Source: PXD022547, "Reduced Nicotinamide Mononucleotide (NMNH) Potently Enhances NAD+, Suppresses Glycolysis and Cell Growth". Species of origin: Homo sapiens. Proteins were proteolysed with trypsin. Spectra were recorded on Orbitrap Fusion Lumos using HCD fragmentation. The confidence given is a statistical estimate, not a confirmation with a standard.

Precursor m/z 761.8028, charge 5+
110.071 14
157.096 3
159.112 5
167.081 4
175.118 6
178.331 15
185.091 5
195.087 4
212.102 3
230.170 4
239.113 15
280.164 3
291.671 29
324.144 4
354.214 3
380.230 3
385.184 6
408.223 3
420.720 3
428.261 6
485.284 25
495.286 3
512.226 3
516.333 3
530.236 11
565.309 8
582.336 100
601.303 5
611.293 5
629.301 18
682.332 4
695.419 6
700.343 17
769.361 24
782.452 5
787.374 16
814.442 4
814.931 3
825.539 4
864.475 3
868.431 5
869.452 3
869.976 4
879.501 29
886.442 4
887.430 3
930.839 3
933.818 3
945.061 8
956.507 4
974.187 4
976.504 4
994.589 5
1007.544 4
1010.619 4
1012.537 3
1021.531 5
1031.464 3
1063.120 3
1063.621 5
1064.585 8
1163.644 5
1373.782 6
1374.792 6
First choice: HTFSGVASVESSSGEAFHVGK(+229.16)TPIVGQPSIPGGPVR
How sure: very high
Modified residues: a TMT 6/10/11-plex tag on K21 | Error: -0.6 ppm | Bonds covered: 20 of 35 | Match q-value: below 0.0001 | Measured neutral mass: 3803.978 Da | Order not shown by the fragments: H1-T2, F3-G5, S11-F17, G20-T22, P23-I24, G26-Q27, G33-V35
Annotated peaks: 582.336 (y6), 291.671 (y6++), 879.501 (y9), 485.284 (y5), 769.361 (b8-H2O), 629.301 (b6), 700.343 (b7), 787.374 (b8), 239.113 (b2), 110.071 (immonium H), 530.236 (b5), 945.061 (y17++), 1064.585 (y11), 565.309 (y6-NH3), 385.184 (b8-H2O++), 695.419 (y7), 1374.792 (y14 isotope), 1373.782 (y14), 175.118 (y1), 428.261 (y4), 868.431 (b9-H2O), 782.452 (y8), 994.589 (y18++), 611.293 (b6-H2O), 185.091 (internal-PS), 1163.644 (y12), 1063.621 (y19++ isotope), 230.170 (tag ion), 886.442 (b9), 167.081 (internal-PS-H2O), 682.332 (b7-H2O), 157.096 (internal-GV), 512.226 (b5-H2O), 1063.120 (y19++), 408.223 (internal-PGGPV), 495.286 (y10-H2O++), 516.333 (internal-GK(+229.16)T), 212.102 (internal-PGG), 354.214 (y3-NH3), 930.839 (y26+++)